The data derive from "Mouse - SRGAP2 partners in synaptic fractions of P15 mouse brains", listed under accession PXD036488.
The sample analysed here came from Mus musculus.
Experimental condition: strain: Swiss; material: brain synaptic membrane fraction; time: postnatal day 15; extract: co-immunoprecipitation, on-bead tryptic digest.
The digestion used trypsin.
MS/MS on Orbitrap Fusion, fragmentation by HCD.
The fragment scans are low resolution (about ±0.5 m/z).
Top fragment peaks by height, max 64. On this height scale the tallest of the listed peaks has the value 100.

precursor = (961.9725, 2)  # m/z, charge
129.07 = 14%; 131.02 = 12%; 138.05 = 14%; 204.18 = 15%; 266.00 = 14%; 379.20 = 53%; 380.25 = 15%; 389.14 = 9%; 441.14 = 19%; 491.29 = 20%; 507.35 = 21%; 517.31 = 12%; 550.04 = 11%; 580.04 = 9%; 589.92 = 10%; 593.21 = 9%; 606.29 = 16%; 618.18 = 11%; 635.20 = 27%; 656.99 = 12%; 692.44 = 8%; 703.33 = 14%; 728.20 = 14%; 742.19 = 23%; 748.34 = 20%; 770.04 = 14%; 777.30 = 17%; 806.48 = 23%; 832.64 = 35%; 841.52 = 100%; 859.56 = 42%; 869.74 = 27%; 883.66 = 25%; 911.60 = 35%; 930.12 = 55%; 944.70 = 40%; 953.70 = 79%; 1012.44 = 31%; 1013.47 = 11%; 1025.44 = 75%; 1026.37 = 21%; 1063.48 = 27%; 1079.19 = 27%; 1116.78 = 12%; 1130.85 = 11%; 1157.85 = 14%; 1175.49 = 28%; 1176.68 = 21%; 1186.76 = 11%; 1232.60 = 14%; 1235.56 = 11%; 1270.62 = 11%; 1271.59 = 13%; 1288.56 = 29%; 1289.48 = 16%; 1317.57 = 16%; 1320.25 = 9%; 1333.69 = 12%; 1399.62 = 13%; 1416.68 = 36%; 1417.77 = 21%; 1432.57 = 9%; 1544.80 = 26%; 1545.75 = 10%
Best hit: LQHQQLYYQDDSTRK [firm, 99%]
PTMs: none
Calculated mass: 1921.9282 Da
Explained intensity: 44%
Cleavages seen: 8 of 14
Protein match: Plakophilin-4 (Pkp4, Q68FH0)
Position in protein: 1108-1122
Protein's organism: Mus musculus
Stretches of unproven order: L1-Q2, Y8-D10, S12-K15
Fragment ions:
- y(1)-H2O, 129.07
- b(3), 379.20
- b(3) 13C, 380.25
- y(4), 491.29
- b(4), 507.35
- y(5), 606.29
- b(5), 635.20
- y(6)-H2O, 703.33
- b(6), 748.34
- y(13) 2+, 841.52
- b(7), 911.60
- y(8), 1012.44
- y(8) 13C, 1013.47
- y(9), 1175.49
- y(9) 13C, 1176.68
- y(10)-H2O, 1270.62
- y(10)-NH3, 1271.59
- y(10), 1288.56
- y(10) 13C, 1289.48
- b(10), 1317.57
- y(11)-NH3, 1399.62
- y(11), 1416.68
- y(11) 13C, 1417.77
- b(11), 1432.57
- y(12), 1544.80
- y(12) 13C, 1545.75